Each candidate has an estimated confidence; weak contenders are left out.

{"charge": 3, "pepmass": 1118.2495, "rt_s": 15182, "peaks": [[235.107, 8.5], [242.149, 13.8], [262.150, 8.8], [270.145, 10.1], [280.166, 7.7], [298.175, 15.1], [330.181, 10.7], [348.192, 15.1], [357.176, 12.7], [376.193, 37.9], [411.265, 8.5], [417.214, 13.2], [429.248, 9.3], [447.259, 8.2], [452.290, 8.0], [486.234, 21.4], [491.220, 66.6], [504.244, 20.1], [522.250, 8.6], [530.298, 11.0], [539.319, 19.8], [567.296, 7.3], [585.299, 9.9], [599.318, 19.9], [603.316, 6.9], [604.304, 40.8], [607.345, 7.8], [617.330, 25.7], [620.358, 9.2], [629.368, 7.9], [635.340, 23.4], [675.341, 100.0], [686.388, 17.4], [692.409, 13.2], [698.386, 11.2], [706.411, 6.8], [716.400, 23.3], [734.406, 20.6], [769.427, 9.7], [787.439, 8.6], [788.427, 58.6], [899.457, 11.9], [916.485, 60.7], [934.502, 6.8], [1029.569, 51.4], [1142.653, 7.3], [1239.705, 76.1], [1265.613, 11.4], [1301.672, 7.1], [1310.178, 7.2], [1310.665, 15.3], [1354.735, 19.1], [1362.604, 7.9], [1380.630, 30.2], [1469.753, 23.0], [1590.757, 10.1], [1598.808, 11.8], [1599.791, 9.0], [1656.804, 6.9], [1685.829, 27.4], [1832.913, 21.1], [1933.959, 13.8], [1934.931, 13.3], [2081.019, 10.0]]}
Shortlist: {"SSLSFLVPSLLQFTFSEDDPILQIAIDNSR": "99%"}
Calculated monoisotopic mass: 3351.7238 Da
Error: +0.8 ppm
Protein's organism: Homo sapiens
Measured neutral mass: 3351.727 Da
Peaks accounted for: 675.341 y6+ | 1239.705 y11+ | 491.220 y4+ | 916.485 y8+ | 788.427 y7+ | 1029.569 y9+ | 604.304 y5+ | 376.193 y3+ | 1685.829 y15+ | 617.330 b6-H2O+ | 635.340 b6+ | 716.400 b7-H2O+ | 1469.753 y13+ | 1832.913 y16+ | 734.406 b7+ | 504.244 b5-H2O+ | 539.319 int PSLLQ | 1354.735 y12+ | 686.388 int PSLLQF | 298.175 int PSL | 348.192 int LSF | 1933.959 y17+ | 242.149 int LQ | 357.176 b4-H2O+ | 899.457 y8-NH3+ | 1598.808 y14+ | 330.181 int LSF-H2O | 270.145 b3-H2O+ | 2081.019 y18+ | 620.358 y11++ | 262.150 y2+ | 522.250 b5+ | 235.107 int SF | 447.259 int SFLV | 452.290 int PILQ | 607.345 a6+ | 280.166 int PSL-H2O | 1142.653 y10+ | 1310.178 y23++ | 706.411 a7+

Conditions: Sample origin: Homo sapiens. Sample details: material: high-grade serous ovarian tumour tissue; clinical group: high-grade serous ovarian cancer. Enzyme used for proteolysis: trypsin. Fragmentation technique: HCD.